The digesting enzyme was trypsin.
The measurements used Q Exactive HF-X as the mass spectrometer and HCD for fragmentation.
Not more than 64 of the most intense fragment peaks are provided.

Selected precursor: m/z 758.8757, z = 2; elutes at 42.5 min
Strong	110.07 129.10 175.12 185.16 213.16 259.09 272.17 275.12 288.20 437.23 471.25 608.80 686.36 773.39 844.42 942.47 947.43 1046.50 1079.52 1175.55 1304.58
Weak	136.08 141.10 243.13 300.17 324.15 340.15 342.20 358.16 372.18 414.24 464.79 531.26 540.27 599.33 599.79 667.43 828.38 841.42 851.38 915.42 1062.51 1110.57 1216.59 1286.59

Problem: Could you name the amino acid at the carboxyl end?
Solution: Arginine, symbol R.

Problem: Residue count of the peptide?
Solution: Residue count: 15.

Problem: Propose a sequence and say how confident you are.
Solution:
1) VLEEVCASSQGPAAR (near certain)

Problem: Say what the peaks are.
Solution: 175.12 y1; 414.24 y4; 599.33 y6; 686.36 y7; 773.39 y8; 844.42 y9; 947.43 y10; 1175.55 y12; 1304.58 y13; 213.16 b2; 342.20 b3; 1286.59 y13-H2O; 185.16 a2; 243.13 internal LE; 259.09 internal EE; 340.15 internal EEV-H2O; 358.16 internal EEV; 372.18 internal LEE

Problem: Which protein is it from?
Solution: RRP12-like protein (Rrp12, Q6P5B0), residues 795 to 809.

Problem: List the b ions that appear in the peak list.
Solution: b2 and b3.